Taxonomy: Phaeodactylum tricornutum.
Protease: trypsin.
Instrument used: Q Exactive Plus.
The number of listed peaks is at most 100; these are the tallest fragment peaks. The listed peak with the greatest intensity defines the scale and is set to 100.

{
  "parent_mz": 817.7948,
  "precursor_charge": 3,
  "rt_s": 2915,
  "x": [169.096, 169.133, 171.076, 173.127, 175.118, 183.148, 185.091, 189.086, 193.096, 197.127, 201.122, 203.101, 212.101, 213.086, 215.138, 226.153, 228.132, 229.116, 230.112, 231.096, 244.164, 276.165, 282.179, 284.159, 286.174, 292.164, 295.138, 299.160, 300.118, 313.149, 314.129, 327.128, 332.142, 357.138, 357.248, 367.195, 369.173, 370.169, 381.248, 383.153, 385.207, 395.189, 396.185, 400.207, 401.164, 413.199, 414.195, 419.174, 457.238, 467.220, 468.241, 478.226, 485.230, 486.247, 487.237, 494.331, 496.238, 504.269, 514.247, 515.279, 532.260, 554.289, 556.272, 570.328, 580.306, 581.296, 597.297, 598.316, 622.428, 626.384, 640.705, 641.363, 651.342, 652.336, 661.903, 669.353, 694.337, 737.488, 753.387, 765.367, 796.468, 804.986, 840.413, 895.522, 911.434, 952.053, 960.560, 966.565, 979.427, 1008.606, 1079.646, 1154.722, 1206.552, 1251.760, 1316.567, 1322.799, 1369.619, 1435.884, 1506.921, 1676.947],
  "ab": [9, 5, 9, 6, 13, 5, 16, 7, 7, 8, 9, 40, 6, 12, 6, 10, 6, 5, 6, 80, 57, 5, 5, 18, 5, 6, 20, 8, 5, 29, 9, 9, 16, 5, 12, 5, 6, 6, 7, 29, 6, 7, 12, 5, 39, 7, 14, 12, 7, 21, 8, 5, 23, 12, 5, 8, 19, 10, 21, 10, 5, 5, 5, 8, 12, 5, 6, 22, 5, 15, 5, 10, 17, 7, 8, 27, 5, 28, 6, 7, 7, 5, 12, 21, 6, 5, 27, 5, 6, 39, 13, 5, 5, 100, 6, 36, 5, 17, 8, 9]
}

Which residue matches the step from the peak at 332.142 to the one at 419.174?
The match is serine (S): gap 87.032, residue mass 87.032.

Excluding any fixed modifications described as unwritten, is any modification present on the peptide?
Negative.

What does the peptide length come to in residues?
24 residues in total.

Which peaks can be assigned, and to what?
- y2 +PK, 244.164
- y3 +L, 357.248
- y7, 737.488
- y11, 1154.722
- y12 +P, 1251.760
- y12++, 626.384
- y13 +A, 1322.799
- y13++, 661.903
- y14 +L, 1435.884
- y15 +A, 1506.921
- y19++, 960.560
- b2 +TE, 231.096
- b3 +T, 332.142
- b4 +S, 419.174
- b5 +L, 532.260
- y2-H2O, 226.153
- y19-NH3++, 952.053
- b2-H2O, 213.086
- b3-H2O, 314.129
- b4-H2O, 401.164
- b5-H2O, 514.247
- a2, 203.101
- int. AP, 169.096
- int. TS-H2O, 171.076
- int. SL-CO, 173.127
- int. PS, 185.091
- int. TS, 189.086
- int. SL, 201.122
- int. QT-H2O, 212.101
- int. QT, 230.112
- int. LAP, 282.179
- int. TAL, 286.174
- int. PSQ-H2O, 295.138
- int. PSQ, 313.149
- int. PALV, 381.248
- int. SLPS, 385.207
- int. PSQT, 414.195
- int. PSQTA, 485.230
- int. PALVL, 494.331
- int. PSTTK, 515.279
- int. PSQTAL, 598.316

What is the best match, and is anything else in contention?
TETSLPSQTALAPSTTKPALVLPK [0.99]

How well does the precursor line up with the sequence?
The theoretical m/z is 817.7950, which gives an error of -0.3 ppm.

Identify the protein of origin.
Uncharacterized protein (PTTT1_LOCUS33076, A0A8J9T7C7), residues 2 to 25.

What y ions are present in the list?
y2, y3, y7, y11, y12, y13, y14, y15 and y19.